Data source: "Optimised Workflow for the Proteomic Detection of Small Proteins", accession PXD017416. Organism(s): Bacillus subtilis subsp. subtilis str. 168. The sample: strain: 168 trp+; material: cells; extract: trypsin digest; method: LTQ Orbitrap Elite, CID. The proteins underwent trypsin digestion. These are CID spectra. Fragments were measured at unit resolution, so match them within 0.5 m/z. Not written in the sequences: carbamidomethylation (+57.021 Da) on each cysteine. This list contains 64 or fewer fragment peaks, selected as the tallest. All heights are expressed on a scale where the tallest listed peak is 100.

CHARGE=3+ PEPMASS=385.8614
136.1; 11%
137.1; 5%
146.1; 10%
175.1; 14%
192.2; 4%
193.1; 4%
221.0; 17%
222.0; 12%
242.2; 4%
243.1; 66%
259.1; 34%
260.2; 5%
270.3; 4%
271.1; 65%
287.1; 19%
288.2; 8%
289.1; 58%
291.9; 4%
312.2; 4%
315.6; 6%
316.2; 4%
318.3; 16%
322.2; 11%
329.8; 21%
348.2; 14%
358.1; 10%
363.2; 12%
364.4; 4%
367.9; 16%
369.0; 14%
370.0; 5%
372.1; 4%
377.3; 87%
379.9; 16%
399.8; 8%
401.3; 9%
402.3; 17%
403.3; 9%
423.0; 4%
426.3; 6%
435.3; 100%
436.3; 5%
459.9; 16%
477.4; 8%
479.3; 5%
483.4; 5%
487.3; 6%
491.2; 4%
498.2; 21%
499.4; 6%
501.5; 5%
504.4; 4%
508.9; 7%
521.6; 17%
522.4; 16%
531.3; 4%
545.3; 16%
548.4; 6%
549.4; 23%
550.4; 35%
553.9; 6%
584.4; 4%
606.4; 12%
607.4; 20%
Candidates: {"[+26.0157]-LFAYHDAHR": "80%"}
Explained peaks: y1 at 175.1, y2 at 312.2, y4 at 498.2, y5^2 at 318.3, y6^2 at 399.8, y7^2 at 435.3, y8^2 at 508.9, b2 at 287.1, b3 at 358.1, b5^2 at 329.8, b8^2 at 491.2, a2 at 259.1, precursor-H2O^3 at 379.9, imm. Y at 136.1, y4 13C at 499.4